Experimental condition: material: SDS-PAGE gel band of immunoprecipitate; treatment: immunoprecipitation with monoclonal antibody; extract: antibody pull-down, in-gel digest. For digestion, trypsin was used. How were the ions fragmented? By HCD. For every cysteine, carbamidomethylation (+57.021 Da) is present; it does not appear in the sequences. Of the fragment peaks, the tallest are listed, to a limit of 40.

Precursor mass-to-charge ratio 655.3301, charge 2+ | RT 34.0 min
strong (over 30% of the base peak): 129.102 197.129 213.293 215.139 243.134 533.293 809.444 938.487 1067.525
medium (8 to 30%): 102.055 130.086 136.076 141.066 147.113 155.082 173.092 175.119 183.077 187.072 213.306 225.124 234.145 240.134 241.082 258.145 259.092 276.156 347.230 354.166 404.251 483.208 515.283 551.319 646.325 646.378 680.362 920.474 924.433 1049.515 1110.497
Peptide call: ELEEYLEKEK
Chance of being right: 99%
Modifications: none | Calculated monoisotopic mass: 1308.6449 Da | Intensity explained: 68% | Bond coverage: 8 of 9 | Source protein: Cleavage and polyadenylation specificity factor subunit 2 (CPSF2, Q9P2I0) | Position in protein: 391-400 | Organism: Homo sapiens | Neutral mass: 1308.646 Da
Peak assignments: 102.055 = a1, 129.102 = y1-H2O, 130.086 = y1-NH3, 136.076 = immonium Y, 147.113 = y1, 215.139 = a2, 225.124 = b2-H2O, 241.082 = int. EE-H2O, 243.134 = b2, 258.145 = y2-H2O, 259.092 = int. EE, 276.156 = y2, 354.166 = b3-H2O, 404.251 = y3, 483.208 = b4-H2O, 515.283 = y4-H2O, 533.293 = y4, 646.325 = precursor-H2O²⁺, 646.378 = y5, 809.444 = y6, 920.474 = y7-H2O, 938.487 = y7, 1049.515 = y8-H2O, 1067.525 = y8
Another precursor seems to contribute: EAGEDEEGFLSK, charge 2, m/z 655.79; its peaks: 234.145 = y2, 347.230 = y3, 551.319 = y5, 680.362 = y6, 924.433 = y8, 1110.497 = y10